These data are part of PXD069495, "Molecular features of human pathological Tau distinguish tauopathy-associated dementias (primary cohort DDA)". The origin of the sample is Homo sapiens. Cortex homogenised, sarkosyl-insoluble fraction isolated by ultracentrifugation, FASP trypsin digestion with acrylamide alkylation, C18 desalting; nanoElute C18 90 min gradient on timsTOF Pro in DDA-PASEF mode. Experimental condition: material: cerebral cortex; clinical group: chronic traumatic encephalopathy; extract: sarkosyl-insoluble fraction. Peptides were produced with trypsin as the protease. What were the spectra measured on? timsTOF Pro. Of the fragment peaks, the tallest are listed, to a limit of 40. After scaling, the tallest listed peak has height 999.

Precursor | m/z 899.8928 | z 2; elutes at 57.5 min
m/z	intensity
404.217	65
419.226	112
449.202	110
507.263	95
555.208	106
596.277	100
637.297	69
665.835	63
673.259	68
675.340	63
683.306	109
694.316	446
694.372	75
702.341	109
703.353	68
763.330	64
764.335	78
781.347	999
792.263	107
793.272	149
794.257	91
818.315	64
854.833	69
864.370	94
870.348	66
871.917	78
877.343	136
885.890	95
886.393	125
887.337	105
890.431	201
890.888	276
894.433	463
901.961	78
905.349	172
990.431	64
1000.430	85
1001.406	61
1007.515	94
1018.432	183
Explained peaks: y3+ 404.217; y4+ 555.208; b5+ 596.277; y5+ 683.306; b13-NH3++ 818.315; p-H2O++ 890.888
Potential peptides: {"VFADYEDYIKC(triox)QEK": "unlikely"}